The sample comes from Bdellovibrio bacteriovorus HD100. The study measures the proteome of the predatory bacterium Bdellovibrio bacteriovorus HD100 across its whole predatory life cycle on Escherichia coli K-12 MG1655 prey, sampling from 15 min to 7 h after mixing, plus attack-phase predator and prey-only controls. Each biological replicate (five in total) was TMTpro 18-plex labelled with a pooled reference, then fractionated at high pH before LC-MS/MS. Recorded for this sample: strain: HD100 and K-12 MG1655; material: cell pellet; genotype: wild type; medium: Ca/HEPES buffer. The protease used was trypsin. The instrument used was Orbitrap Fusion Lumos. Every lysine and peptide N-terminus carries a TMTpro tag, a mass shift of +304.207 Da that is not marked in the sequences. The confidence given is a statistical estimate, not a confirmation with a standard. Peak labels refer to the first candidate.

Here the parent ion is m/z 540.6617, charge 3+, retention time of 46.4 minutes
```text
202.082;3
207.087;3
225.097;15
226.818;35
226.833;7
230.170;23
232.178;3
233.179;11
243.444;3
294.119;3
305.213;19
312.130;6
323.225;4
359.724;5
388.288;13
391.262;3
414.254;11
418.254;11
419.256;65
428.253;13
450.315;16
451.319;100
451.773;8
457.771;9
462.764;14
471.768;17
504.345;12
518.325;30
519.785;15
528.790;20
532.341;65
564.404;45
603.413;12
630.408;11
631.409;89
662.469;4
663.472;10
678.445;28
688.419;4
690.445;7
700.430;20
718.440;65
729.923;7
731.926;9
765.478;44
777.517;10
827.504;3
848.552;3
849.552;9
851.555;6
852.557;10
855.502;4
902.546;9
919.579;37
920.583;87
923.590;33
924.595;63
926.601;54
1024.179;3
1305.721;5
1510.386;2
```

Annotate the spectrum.
451.319 is y1 +K | 564.404 is y2 +I | 678.445 is y3 +N | 765.478 is y4 +S | 451.773 is y5++ +H | 419.256 is b1 +N | 532.341 is b2 +L | 631.409 is b3 +V | 718.440 is b4 +S | 855.502 is b5 +H | 428.253 is b5++ | 471.768 is b6++ +S | 528.790 is b7++ +N | 700.430 is b4-H2O | 462.764 is b6-H2O++ | 519.785 is b7-H2O++ | 391.262 is a1 | 504.345 is a2 | 603.413 is a3 | 690.445 is a4 | 827.504 is a5 | 202.082 is internal SN | 207.087 is internal SH-H2O | 225.097 is internal SH | 294.119 is internal SHS-H2O | 312.130 is internal SHS | 305.213 is tag ion

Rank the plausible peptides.
NLVSHSNIK 0.99

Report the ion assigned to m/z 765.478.
The peak at m/z 765.478 is assigned to y4, which represents the last 4 residues (SNIK), charge 1+.

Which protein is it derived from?
Large ribosomal subunit protein bL28 (rpmB, A0A150WF15), residues 15 to 23.

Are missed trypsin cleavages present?
None were missed.

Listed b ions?
b1, b2, b3, b4, b5, b6 and b7.